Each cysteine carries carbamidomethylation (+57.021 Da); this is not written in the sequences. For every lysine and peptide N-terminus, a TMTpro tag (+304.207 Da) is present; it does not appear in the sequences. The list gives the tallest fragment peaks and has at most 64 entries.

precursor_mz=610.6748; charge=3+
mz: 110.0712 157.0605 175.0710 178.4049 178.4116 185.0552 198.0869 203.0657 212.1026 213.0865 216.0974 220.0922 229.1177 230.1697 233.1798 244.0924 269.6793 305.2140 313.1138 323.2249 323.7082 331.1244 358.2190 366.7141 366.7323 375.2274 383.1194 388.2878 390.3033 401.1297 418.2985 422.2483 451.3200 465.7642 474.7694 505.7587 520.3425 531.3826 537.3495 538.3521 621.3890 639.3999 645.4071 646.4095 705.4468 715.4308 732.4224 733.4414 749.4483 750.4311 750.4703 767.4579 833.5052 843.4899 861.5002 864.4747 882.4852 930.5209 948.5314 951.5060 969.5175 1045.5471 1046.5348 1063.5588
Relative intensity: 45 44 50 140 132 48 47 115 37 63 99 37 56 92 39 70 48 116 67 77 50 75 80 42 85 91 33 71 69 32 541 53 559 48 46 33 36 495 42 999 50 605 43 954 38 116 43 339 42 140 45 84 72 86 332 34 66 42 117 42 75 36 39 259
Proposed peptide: LLDSQSDQTSK, 0.99
Mods: only the fixed ones | Elemental formula: C65[13C]14H134N16[15N]4O28 | Error: -0.1 ppm | Explained intensity: 83% | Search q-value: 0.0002 | Protein match: Exonuclease 1 (EXO1, Q9UQ84) | Location: 711-721 | Precursor neutral mass: 1829.003 Da
Annotated peaks:
175.0710 → DS-CO internal
185.0552 → DS-H2O internal
198.0869 → SQ-H2O internal
203.0657 → DS internal
216.0974 → SQ internal
229.1177 → LD internal
244.0924 → DQ internal
269.6793 → y2++
305.2140 → intact tag
313.1138 → DSQ-H2O internal
331.1244 → DSQ internal
375.2274 → y4-H2O++
390.3033 → a1
418.2985 → b1
451.3200 → y1
520.3425 → y2-H2O
531.3826 → b2
538.3521 → y2
621.3890 → y3-H2O
639.3999 → y3
646.4095 → b3
705.4468 → a4
715.4308 → b4-H2O
733.4414 → b4
749.4483 → y4-H2O
750.4311 → y4-NH3
767.4579 → y4
833.5052 → a5
843.4899 → b5-H2O
861.5002 → b5
864.4747 → y5-H2O
882.4852 → y5
930.5209 → b6-H2O
948.5314 → b6
951.5060 → y6-H2O
969.5175 → y6
1045.5471 → b7-H2O
1046.5348 → b7-NH3
1063.5588 → b7

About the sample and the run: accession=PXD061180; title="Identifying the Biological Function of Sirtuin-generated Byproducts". The biological material was derived from Homo sapiens. Proteins were cut into peptides with trypsin. Spectra were acquired by HCD fragmentation; the instrument was Orbitrap Fusion Lumos.